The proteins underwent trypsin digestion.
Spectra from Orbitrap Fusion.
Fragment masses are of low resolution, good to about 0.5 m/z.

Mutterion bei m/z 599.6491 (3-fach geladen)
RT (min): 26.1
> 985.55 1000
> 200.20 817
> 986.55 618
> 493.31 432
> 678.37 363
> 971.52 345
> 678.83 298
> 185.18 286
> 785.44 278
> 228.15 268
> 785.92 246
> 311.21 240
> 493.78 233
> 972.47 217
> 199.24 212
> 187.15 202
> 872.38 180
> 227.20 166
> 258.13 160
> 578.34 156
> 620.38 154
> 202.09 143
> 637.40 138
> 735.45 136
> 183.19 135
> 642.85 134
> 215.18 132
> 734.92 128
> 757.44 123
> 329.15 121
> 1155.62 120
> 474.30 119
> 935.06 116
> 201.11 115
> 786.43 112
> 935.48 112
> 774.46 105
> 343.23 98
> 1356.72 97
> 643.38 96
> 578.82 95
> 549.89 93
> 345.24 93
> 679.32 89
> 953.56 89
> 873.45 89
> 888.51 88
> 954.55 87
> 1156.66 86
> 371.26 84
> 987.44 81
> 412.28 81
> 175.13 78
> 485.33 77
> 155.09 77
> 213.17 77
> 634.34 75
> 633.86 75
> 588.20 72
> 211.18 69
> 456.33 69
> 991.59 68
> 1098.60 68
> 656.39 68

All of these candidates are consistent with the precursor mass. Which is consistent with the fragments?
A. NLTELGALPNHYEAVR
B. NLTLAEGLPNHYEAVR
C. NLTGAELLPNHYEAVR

Option B.

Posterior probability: 99%
Fragment ions:
y1 175.13
a2 200.20
b2-NH3 211.18
b2 228.15
b3-H2O 311.21
b3 329.15
y3 345.24
y4-H2O 456.33
y4 474.30
y8++ 493.31
y9++ 549.89
y10++ 578.34
y5-NH3 620.38
y11-H2O++ 633.86
y5 637.40
y11++ 642.85
y12++ 678.37
y13++ 734.92
y6-NH3 757.44
y6 774.46
y14++ 785.44
y7 888.51
y8 985.55
y8 iso1 986.55
y9 1098.60
y10 1155.62
y10 iso1 1156.66